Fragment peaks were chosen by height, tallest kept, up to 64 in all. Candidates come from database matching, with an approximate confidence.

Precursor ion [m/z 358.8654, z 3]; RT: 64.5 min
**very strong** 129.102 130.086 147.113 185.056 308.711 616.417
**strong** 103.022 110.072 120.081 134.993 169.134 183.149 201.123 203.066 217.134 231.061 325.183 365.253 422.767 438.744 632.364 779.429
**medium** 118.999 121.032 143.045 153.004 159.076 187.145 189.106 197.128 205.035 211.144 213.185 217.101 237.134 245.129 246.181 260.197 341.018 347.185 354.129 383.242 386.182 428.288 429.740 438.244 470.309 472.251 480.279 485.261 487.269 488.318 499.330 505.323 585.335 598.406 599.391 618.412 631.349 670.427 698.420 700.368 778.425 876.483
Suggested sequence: DDDISRLLK 0.99
Error: +2.5 ppm
Share of listed intensity explained: 40%
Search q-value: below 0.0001
Protein match: Exocyst complex component 4 (Exoc4, O35382)
Location: 643-651
Organism: Mus musculus
Measured neutral mass: 1073.574 Da
Residues whose order the peaks leave open: S5-R6
What each peak is: 129.102 (y1-18), 130.086 (y1-17), 147.113 (y1), 187.145 (y3^2+), 203.066 (a2), 231.061 (b2), 260.197 (y2), 308.711 (y5^2+), 365.253 (y6^2+), 422.767 (y7^2+), 470.309 (internal ISRL), 472.251 (internal DISR), 480.279 (y8^2+), 598.406 (y5-18), 599.391 (y5-17), 616.417 (y5)

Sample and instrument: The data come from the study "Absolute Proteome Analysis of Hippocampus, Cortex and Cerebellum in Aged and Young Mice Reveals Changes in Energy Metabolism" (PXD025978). This one is from Mus musculus. Conditions of this sample: strain: C57BL/10J; extract: SDS lysate, MED FASP LysC and trypsin digest. Proteolytic enzyme: trypsin. The instrument in this experiment was Q Exactive HF; ions were fragmented by HCD.